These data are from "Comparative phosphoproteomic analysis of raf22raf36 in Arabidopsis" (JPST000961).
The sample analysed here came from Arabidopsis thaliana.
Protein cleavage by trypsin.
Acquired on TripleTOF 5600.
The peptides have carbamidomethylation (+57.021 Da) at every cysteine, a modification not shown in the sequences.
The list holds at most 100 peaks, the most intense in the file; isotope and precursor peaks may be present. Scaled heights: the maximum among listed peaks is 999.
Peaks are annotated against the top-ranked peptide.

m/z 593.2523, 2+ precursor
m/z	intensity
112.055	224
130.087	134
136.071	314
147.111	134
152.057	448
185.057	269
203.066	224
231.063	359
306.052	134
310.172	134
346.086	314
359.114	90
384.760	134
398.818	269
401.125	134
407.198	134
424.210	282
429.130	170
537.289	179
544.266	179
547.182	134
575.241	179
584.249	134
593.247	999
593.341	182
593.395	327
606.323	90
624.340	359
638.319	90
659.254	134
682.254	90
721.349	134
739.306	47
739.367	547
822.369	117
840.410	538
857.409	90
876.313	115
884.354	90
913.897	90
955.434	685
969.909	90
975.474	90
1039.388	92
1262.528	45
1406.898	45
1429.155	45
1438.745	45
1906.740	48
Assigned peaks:
y1-NH3+: 130.087
y1+: 147.111
a2+: 203.066
b2+: 231.063
y2+: 310.172
b3+: 346.086
y3-NH3+: 407.198
y3+: 424.210
b4-H2O+: 429.130
p-H2O++: 584.249
p++: 593.247
y5-H2O+: 606.323
y5+: 624.340
y6-H2O+: 721.349
y6+: 739.367
y7+: 840.410
b8+: 876.313
y8+: 955.434
b9+: 1039.388
Sequence: DDDTDSLNYK (confidence 0.99)
Modified residues: none | Calculated mass: 1184.4833 Da | Precursor mass error: +5.7 ppm